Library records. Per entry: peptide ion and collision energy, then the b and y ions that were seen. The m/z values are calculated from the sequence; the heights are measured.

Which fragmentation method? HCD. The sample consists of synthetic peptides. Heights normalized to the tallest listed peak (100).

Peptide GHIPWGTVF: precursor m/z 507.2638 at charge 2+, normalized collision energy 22
-----
• 166.086(100) <y_1>
• 848.441(90) <b_8>
• 749.373(73) <b_7>
• 265.155(35) <y_2>
• 424.724(30) <b_8^2+>
• 308.172(16) <b_3>
• 375.190(15) <b_7^2+>
• 706.356(8) <y_6>
• 648.325(7) <b_6>
• 591.304(6) <b_5>
• 195.088(4) <b_2>
• 405.224(3) <b_4>
• 423.224(3) <y_4>
-----

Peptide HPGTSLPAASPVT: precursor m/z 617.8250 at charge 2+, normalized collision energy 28
-----
• 919.463(100) <b_10>
• 316.187(82) <y_3>
• 593.304(31) <b_6>
• 832.431(26) <b_9>
• 460.235(19) <b_10^2+>
• 642.346(10) <y_7>
• 235.119(9) <b_2>
• 761.394(9) <b_8>
• 403.219(8) <y_4>
• 508.762(7) <b_11^2+>
• 416.719(6) <b_9^2+>
-----

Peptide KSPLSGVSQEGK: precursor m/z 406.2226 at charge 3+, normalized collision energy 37
-----
• 548.267(100) <y_5>
• 204.134(63) <y_2>
• 333.177(48) <y_3>
• 147.113(37) <y_1>
• 313.187(19) <b_3>
• 570.325(19) <b_6>
• 157.097(17) <b_3^2+>
• 216.134(13) <b_2>
• 426.271(12) <b_4>
• 461.235(10) <y_4>
• 704.357(10) <y_7>
• 647.336(6) <y_6>
• 257.155(2) <b_5^2+>
• 274.637(2) <y_5^2+>
• 513.303(2) <b_5>
• 791.389(2) <y_8>
• 884.484(2) <b_9>
-----

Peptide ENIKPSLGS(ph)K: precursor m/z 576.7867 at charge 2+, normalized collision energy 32
-----
• 244.093(100) <b_2>
• 147.113(32) <y_1>
• 668.302(23) <y_6>
• 357.177(22) <b_3>
• 909.481(10) <y_8>
• 796.396(9) <y_7>
• 782.441(7) <b_7>
-----